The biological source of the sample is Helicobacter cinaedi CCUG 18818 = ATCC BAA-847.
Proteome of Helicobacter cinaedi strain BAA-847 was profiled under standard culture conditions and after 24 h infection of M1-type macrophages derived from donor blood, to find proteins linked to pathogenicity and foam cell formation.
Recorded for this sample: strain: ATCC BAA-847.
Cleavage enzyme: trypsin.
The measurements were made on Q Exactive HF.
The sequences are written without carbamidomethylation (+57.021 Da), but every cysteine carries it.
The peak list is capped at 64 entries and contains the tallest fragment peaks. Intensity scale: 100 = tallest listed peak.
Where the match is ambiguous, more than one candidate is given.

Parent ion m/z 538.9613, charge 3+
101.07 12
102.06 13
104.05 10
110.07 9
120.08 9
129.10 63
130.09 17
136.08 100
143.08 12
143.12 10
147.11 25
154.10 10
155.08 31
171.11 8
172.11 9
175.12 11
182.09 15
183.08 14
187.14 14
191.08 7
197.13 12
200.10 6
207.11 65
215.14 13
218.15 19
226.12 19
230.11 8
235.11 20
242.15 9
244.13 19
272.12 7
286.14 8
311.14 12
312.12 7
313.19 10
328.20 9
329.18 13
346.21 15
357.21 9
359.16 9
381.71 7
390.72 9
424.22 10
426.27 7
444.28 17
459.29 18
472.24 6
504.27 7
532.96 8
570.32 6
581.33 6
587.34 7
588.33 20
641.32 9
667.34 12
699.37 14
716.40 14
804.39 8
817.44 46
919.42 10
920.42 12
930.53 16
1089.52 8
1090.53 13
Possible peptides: {"QAEIDKITQEIQAK": "99%"}
Modifications: none | Elemental formula: C69H119N19O25 | Calculated monoisotopic mass: 1613.8625 Da | Matched intensity: 47% | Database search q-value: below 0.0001 | Source protein: Fumarate reductase flavoprotein subunit (frdA, A0AAI8MPC7) | Residues: 615-628 | Species: Helicobacter cinaedi
Marked peaks: y1-18 (129.10), y7 (817.44), y1 (147.11), y5 (588.33), y2 (218.15), y4 (459.29), y1-17 (130.09), y8 (930.53), b2-18 (182.09), y3 (346.21), b12^2+ (699.37), b2-17 (183.08), y6 (716.40), imm. E (102.06), y3-17 (329.18), b6-18 (667.34), b3-18 (311.14), a1 (101.07), internal IQA (313.19), b4-18 (424.22), y3-18 (328.20), internal TQE (359.16), b7-18^2+ (390.72), a2 (172.11), internal IDK (357.21), prec-18^3+ (532.96), y10^2+ (587.34), b3-17 (312.12), internal ITQE (472.24), b2 (200.10), y5-18 (570.32)